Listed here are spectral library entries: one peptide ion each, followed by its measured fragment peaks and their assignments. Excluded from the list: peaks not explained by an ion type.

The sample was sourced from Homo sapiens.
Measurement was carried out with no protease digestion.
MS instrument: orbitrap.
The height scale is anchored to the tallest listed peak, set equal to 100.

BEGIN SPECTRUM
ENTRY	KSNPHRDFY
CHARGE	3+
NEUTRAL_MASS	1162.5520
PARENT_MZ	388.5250
MZ	int	annotation
84.08	100	imm(K-NH3)
110.07	8	imm(H)
120.08	13	imm(F)
136.08	29	imm(Y)
182.08	13	y1
202.08	9	SN internal
369.17	4	y5²⁺
483.24	3	b8-NH3²⁺
506.25	3	PHRD internal
509.73	3	y8-NH3²⁺
518.23	8	y8²⁺
600.28	14	y4
737.34	13	y5
816.38	3	y6-H2O
818.39	33	b7-NH3
834.39	75	y6
END SPECTRUM
Estimated confidence: 99%

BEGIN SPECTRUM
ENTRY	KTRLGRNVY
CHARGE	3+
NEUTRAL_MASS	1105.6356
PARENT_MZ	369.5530
MZ	int	annotation
84.08	39	imm(K-NH3)
86.10	2	imm(L/I)
136.08	7	imm(Y)
182.08	5	y1
608.32	1	y5
695.44	1	b6-NH3
721.40	3	y6
809.48	16	b7-NH3
826.50	2	b7
877.50	4	y7
908.55	6	b8-NH3
960.54	4	y8-H2O
978.55	100	y8
1106.65	3	p
END SPECTRUM
Estimated confidence: 99%

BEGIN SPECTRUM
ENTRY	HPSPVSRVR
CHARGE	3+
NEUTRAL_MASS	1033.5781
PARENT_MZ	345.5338
MZ	int	annotation
72.08	10	imm(V)
110.07	94	imm(H)
157.10	8	PS-CO internal
175.12	10	y1
185.09	7	PS internal
235.12	6	b2
400.74	16	y7²⁺
500.29	5	y4-NH3
696.42	12	y6-NH3
713.45	40	y6
782.46	7	y7-H2O
879.52	12	y8-H2O
897.53	100	y8
END SPECTRUM
Estimated confidence: 98%

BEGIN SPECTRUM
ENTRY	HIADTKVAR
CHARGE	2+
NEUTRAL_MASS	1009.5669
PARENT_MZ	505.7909
MZ	int	annotation
74.06	3	imm(T)
84.08	3	imm(K-NH3)
86.10	7	imm(L/I)
110.07	40	imm(H)
175.12	7	y1
223.16	62	a2
251.15	33	b2
304.18	4	b3-H2O
322.19	1	b3
380.72	2	y7²⁺
437.21	2	b4
473.32	1	y4
574.37	20	y5
689.39	9	y6
742.42	1	y7-H2O
743.41	3	y7-NH3
760.43	100	y7
873.52	28	y8
1010.58	69	p
END SPECTRUM
Estimated confidence: 99%

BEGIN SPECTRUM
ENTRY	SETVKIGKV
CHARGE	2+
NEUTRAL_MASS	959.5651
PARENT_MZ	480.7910
MZ	int	annotation
72.08	32	imm(V)
74.06	4	imm(T)
84.08	13	imm(K-NH3)
86.10	9	imm(L/I)
118.09	14	y1
173.13	9	TV-CO internal
186.12	8	GK internal
189.09	87	a2
201.12	5	TV internal
217.08	77	b2
246.18	5	y2
299.21	6	KIG internal
300.12	14	b3-H2O
303.20	11	y3
318.13	14	b3
329.22	6	TVK internal
399.19	7	b4-H2O
416.29	16	y4
427.30	14	KIGK internal
437.27	5	y8²⁺
442.30	18	TVKI internal
544.38	30	y5
643.45	23	y6
658.38	8	b6
744.50	100	y7
825.48	11	b8-H2O
843.50	7	b8
960.58	58	p
END SPECTRUM
Estimated confidence: 99%

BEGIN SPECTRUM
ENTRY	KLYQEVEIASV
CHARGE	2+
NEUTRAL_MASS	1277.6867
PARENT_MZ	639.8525
MZ	int	annotation
102.05	10	imm(E)
118.09	29	y1
131.08	6	AS-CO internal
136.08	6	imm(Y)
157.13	4	IA-CO internal
159.08	19	AS internal
185.13	2	IA internal
187.11	14	y2-H2O
201.12	2	EV-CO internal
205.12	71	y2
229.12	5	EV internal
243.13	3	EI internal
258.11	2	QE internal
258.14	11	y3-H2O
276.15	9	y3
421.17	2	YQE internal
445.74	5	b7²⁺
520.24	3	YQEV internal
662.35	14	b5
744.40	3	b6-NH3
761.42	18	b6
873.43	3	b7-NH3
890.47	100	b7
1003.55	48	b8
1056.57	3	b9-H2O
1074.59	25	b9
1143.60	5	b10-H2O
1161.61	2	b10
END SPECTRUM
Estimated confidence: 99%